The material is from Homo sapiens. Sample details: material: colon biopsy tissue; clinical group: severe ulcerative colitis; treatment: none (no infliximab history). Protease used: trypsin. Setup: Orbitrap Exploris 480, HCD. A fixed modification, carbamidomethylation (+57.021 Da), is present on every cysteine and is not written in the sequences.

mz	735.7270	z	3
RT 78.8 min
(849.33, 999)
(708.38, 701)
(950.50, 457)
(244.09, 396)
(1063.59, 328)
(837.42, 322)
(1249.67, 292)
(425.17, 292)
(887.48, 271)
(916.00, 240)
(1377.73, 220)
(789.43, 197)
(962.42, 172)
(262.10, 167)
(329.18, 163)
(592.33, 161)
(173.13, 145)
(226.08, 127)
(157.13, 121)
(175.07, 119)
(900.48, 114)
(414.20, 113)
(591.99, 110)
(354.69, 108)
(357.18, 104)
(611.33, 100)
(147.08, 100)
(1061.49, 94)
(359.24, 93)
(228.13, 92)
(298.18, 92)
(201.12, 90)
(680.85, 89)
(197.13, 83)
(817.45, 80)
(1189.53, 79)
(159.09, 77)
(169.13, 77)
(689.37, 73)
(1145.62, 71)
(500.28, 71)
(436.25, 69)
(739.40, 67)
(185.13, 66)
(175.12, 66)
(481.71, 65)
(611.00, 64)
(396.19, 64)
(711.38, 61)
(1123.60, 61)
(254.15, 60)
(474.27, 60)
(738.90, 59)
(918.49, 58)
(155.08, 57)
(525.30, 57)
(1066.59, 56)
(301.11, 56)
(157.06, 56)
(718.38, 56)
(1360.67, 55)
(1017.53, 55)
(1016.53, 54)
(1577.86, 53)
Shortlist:
- SSSLGPVTVQWLLEPHDAIR - secure
Mods: none
Precursor mass error: +0.1 ppm
Matched intensity: 66%
Organism: Homo sapiens
Measured neutral mass: 2204.159 Da
Order taken from the database: P6-V7, A18-I19
Marked peaks:
mz,ion
147.08,a2
155.08,int. GP
157.06,b2-18
157.13,int. AI-28
159.09,immonium W
169.13,int. PV-28
173.13,int. SL-28
175.07,b2
175.12,y1
185.13,int. AI
197.13,int. PV
201.12,int. SL
228.13,int. VQ
244.09,b3-18
254.15,int. GPV
262.10,b3
298.18,int. PVT
329.18,int. TVQ
354.69,y6^2
357.18,b4-18
359.24,y3
414.20,b5-18
474.27,y4
525.30,int. PVTVQ
611.33,y5
680.85,y11-17^2
689.37,y11^2
708.38,y6
711.38,int. PVTVQW
738.90,y12^2
739.40,y12^2+i
789.43,y13^2
837.42,y7
887.48,y15^2
916.00,y16^2
950.50,y8
1063.59,y9
1249.67,y10
1377.73,y11
1577.86,y13